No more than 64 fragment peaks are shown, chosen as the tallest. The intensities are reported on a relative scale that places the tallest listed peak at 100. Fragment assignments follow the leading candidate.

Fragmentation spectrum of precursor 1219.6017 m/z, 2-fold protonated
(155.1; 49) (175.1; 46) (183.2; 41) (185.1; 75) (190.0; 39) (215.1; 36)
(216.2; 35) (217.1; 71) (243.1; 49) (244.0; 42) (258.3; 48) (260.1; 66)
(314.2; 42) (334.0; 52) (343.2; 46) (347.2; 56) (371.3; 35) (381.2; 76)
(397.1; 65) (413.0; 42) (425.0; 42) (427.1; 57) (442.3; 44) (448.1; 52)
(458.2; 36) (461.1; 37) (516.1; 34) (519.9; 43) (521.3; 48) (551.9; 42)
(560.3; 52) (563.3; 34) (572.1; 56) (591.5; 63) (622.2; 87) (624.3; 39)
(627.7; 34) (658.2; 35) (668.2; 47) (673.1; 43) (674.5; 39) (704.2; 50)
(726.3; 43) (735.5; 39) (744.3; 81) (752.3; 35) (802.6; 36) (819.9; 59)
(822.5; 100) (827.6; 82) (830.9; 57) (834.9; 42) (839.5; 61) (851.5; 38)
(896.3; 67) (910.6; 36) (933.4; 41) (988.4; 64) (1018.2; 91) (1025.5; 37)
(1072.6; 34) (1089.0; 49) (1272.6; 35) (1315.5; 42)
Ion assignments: y5 521.3; y6 622.2; y7 735.5; y8 822.5; b4-18 458.2; b2 or y2 260.1; y3 or b3 347.2
Shortlist:
1) VC(+57.02)SENLDLEDSLLQSLTSSSLK: fairly high, 85%
Modified residues: carbamidomethylation on C2; Elemental formula: C101H172N26O41S; Monoisotopic mass: 2437.1894 Da; Error: -0.2 ppm; Bonds covered: 4 of 21; Measured neutral mass: 2437.189 Da; Residues the ladder does not order: V1-Q14, S18-K22

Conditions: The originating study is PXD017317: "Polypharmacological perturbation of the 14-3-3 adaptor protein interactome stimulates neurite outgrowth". Sampled organism(s): Rattus norvegicus. Sample conditions: material: cortical neuron lysate; time: 7 days in vitro; extract: GST-14-3-3 epsilon pull-down. Protease used: trypsin. Measurements were performed with Orbitrap Fusion as the instrument. MS2 resolution: low (0.5 m/z tolerance).